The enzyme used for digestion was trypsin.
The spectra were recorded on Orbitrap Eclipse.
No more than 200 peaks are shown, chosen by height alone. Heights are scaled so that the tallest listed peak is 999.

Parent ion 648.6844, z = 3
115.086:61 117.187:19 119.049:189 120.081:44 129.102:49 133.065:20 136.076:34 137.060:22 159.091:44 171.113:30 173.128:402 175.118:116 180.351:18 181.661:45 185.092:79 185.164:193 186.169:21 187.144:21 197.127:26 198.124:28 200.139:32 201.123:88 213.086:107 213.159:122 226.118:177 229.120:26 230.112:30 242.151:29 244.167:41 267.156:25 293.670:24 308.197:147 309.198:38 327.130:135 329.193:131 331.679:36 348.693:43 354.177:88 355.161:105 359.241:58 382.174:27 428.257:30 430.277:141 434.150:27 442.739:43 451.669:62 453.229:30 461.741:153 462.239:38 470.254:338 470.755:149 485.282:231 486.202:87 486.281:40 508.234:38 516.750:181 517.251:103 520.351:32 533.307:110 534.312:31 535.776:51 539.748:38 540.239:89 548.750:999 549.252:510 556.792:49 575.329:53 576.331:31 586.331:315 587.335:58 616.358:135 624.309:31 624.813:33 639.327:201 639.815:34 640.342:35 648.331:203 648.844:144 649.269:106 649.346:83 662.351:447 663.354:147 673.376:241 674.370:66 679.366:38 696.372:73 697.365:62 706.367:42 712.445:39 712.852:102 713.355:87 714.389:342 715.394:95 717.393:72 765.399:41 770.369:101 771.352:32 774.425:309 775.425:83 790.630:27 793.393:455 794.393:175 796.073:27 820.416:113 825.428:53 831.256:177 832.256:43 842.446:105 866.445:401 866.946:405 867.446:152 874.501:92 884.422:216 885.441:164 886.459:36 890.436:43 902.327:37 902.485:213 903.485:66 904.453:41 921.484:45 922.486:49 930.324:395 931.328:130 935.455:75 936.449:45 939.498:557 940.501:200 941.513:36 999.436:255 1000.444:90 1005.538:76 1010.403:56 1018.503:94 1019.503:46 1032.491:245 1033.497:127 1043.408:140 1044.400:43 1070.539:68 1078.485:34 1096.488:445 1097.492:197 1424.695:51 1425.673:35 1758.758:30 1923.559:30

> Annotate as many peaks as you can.
939.498 -> y(9) | 662.351 -> int(PPLPQE) | 866.946 -> y(16)++ iso1 | 866.445 -> y(16)++ | 714.389 -> y(7) | 470.254 -> y(9)++ | 586.331 -> y(6) | 485.282 -> y(5) | 940.501 -> y(9) iso1 | 185.164 -> a(2) | 461.741 -> y(9)-NH3++ | 867.446 -> y(16)++ iso2 | 470.755 -> y(9)++ iso1 | 308.197 -> int(LPP) | 663.354 -> int(PPLPQE) iso1 | 329.193 -> y(3) | 213.159 -> b(2) | 175.118 -> y(1) | 533.307 -> int(PPLPQ) | 842.446 -> y(8) | 355.161 -> int(PQE) | 712.852 -> y(13)++ | 715.394 -> y(7) iso1 | 874.501 -> b(8) | 354.177 -> int(PQQ) | 486.202 -> int(PQEM) | 713.355 -> y(13)++ iso1 | 1005.538 -> b(9) | 696.372 -> y(7)-H2O | 1070.539 -> y(10) | 697.365 -> y(7)-NH3 | 587.335 -> y(6) iso1 | 1424.695 -> y(13) | 535.776 -> y(10)++ | 922.486 -> y(9)-H2O iso1 | 921.484 -> y(9)-H2O | 348.693 -> y(7)-H2O++ | 486.281 -> y(5) iso1 | 309.198 -> int(LPP) iso1 | 462.239 -> y(9)-NH3++ iso1 | 520.351 -> b(5) | 534.312 -> int(PPLPQ) iso1 | 428.257 -> y(4) | 293.670 -> y(6)++ | 186.169 -> a(2) iso1

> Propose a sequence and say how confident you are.
  VLPPLPQEMPQQTGVGPR | secure, 99%
Probable second peptide in the scan: DDGM[Oxidation]HGSDVIQTGWALAR, 3+, precursor 648.97. Ions: 359.241 -> y(3) | 430.277 -> y(4) | 616.358 -> y(5) | 673.376 -> y(6) | 774.425 -> y(7) | 831.256 -> b(8) | 902.485 -> y(8) | 930.324 -> b(9) | 1043.408 -> b(10)